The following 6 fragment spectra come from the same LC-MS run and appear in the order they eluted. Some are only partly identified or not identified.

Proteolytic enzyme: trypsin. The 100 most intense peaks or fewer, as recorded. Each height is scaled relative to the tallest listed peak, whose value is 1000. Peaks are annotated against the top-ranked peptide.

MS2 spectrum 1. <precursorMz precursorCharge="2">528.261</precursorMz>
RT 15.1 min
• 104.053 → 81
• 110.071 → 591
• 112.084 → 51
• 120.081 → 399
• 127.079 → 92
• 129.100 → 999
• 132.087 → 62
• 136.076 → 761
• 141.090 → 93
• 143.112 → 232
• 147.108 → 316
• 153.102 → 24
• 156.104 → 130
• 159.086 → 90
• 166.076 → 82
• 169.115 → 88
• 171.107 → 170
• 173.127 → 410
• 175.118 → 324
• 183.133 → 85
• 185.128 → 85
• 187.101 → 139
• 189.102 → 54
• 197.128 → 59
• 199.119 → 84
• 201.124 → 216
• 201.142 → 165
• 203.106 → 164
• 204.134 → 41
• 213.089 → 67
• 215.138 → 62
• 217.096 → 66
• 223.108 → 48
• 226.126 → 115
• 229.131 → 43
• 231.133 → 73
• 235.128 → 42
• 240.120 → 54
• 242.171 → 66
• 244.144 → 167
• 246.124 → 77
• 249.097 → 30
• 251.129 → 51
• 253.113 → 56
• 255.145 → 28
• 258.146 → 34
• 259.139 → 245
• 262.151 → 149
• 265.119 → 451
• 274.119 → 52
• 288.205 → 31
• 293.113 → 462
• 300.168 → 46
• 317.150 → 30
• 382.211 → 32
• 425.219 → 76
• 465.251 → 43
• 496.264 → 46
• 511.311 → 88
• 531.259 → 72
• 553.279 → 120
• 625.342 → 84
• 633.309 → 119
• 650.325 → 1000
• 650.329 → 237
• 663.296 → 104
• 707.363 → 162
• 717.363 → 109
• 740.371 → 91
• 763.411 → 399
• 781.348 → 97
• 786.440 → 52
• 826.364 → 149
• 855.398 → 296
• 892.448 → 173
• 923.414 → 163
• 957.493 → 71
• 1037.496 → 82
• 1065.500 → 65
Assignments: y(1) 175.118 | y(3) 425.219 | y(4) 553.279 | y(5) 650.325 | y(6) 763.411 | y(6)^2 382.211 | y(7) 892.448 | b(2) 293.113 | y(5)-NH3 633.309 | y(5)-NH3^2 317.150 | a(2) 265.119 | imm(Y) 136.076
Peptide candidates:
1. YELPQSYR | probable, 95%
Mods: none
Molecular formula: C48H70N12O15
Monoisotopic mass: 1054.5084 Da
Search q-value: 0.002
Measured neutral mass: 1054.507 Da
Order taken from the database: S6-Y7

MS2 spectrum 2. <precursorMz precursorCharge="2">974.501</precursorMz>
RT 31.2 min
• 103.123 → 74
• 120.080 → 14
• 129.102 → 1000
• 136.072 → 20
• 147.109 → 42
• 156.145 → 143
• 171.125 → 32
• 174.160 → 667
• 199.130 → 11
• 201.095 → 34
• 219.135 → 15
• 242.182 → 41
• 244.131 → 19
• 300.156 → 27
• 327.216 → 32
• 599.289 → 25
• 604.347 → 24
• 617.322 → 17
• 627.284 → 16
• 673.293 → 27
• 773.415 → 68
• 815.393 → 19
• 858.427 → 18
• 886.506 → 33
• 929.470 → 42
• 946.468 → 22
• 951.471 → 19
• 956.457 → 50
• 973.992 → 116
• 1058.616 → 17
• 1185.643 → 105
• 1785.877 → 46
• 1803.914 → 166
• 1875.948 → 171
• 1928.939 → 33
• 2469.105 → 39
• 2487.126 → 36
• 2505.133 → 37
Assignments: no assignments
Peptide candidates: no peptide assigned
Measured neutral mass: 1946.987 Da

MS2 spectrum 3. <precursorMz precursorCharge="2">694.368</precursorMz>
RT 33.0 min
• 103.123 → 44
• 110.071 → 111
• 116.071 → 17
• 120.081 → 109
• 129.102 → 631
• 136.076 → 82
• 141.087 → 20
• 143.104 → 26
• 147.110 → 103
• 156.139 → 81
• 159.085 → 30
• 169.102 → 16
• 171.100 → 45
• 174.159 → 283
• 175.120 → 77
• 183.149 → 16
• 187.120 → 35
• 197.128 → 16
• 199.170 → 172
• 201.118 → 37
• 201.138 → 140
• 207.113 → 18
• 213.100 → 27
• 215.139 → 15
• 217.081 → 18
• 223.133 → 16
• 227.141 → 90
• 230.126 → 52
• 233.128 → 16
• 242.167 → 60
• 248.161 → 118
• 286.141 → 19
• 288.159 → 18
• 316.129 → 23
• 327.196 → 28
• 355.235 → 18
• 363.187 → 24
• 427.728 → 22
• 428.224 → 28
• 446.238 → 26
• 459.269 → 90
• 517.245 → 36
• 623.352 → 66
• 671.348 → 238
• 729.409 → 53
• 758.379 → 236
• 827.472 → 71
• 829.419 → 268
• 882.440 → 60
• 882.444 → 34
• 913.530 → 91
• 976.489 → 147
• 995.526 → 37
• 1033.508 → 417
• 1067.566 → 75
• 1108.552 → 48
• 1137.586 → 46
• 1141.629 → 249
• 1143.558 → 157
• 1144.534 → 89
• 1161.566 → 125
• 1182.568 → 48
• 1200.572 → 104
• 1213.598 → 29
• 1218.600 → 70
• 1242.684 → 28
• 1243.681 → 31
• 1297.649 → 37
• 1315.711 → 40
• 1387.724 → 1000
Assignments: y(1) 175.120 | y(4) 459.269 | y(6) 671.348 | y(7) 758.379 | y(8) 829.419 | y(9) 976.489 | y(10) 1033.508 | y(11) 1161.566 | b(3) 355.235 | y(11)-H2O 1143.558 | y(11)-NH3 1144.534 | int. LQGF 446.238 | imm(F) 120.081
Peptide candidates:
1. LLQGFASPDNGIR | secure, 99%
Mods: none
Molecular formula: C61H98N18O19
Monoisotopic mass: 1386.7256 Da
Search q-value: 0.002
Measured neutral mass: 1386.721 Da
Order taken from the database: P8-D9, N10-I12

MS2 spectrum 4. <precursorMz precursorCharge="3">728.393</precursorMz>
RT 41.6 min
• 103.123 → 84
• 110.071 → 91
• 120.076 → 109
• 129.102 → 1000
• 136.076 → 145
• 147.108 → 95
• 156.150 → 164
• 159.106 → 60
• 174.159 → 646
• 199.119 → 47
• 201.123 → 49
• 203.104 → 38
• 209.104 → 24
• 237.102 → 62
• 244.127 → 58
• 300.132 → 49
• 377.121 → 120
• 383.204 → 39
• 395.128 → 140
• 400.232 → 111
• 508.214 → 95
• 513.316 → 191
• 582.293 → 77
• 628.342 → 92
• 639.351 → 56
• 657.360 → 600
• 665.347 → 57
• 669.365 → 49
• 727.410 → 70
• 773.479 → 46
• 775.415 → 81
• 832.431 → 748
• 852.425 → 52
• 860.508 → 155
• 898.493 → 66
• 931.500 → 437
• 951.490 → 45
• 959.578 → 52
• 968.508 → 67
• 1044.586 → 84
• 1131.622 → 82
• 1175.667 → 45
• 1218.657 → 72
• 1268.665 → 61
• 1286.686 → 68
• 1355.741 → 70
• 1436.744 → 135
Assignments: no assignments
Peptide candidates: no confident match
Measured neutral mass: 2182.157 Da

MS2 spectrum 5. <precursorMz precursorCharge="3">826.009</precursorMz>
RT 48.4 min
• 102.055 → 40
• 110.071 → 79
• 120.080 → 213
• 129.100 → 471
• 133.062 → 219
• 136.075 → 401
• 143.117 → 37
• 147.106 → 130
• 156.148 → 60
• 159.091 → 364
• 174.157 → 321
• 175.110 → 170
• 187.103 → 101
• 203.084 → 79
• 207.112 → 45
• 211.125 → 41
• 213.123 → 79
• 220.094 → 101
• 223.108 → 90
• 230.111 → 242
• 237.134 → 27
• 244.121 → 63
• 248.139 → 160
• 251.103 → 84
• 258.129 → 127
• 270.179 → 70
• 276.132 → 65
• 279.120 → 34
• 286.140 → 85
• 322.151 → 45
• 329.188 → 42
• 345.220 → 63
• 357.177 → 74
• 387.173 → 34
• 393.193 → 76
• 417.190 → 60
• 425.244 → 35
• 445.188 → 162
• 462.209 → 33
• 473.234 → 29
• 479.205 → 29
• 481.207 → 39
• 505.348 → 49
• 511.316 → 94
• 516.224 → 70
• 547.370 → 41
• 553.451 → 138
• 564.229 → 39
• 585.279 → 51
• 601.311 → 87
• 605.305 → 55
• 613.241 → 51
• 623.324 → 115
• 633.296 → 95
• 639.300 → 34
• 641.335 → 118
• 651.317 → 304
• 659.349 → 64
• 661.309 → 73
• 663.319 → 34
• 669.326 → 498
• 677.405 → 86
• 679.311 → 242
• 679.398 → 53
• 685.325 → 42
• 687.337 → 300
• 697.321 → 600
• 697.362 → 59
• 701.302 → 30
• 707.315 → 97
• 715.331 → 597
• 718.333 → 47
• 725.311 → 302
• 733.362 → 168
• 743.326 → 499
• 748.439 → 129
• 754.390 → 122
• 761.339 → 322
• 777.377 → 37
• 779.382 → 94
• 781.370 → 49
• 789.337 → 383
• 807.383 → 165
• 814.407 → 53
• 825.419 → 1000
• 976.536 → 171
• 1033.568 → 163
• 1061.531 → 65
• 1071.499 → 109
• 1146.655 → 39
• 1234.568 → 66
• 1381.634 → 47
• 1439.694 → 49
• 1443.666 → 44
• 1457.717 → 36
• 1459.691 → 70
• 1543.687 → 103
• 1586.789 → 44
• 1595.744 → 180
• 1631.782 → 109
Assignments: no assignments
Peptide candidates: no confident match
Measured neutral mass: 2475.005 Da

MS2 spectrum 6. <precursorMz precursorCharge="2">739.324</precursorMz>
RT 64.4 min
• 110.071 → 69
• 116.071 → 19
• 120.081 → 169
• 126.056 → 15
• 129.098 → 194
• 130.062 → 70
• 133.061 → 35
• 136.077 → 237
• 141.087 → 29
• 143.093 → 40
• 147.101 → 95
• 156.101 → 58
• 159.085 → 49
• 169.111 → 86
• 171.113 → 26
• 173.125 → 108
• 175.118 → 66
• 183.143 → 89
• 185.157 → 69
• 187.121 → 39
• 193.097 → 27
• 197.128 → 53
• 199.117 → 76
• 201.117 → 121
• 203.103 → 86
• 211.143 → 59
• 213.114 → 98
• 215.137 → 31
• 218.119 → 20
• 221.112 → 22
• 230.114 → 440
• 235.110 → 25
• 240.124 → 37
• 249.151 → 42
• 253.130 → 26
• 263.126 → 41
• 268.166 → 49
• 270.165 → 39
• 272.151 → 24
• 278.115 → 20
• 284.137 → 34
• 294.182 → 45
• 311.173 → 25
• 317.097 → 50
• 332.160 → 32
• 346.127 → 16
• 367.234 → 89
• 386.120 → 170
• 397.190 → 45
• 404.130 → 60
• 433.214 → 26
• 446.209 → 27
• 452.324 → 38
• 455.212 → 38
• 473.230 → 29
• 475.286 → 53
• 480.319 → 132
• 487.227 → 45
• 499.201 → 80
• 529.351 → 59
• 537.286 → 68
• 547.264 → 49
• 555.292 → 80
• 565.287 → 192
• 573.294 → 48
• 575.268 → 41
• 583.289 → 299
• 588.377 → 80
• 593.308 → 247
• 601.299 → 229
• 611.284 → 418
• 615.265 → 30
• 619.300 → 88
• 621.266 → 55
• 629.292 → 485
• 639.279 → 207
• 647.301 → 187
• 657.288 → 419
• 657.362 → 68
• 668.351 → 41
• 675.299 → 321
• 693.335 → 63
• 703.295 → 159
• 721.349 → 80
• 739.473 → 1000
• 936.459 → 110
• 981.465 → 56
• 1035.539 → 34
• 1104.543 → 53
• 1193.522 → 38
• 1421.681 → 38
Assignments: no assignments
Peptide candidates: none found
Measured neutral mass: 1476.633 Da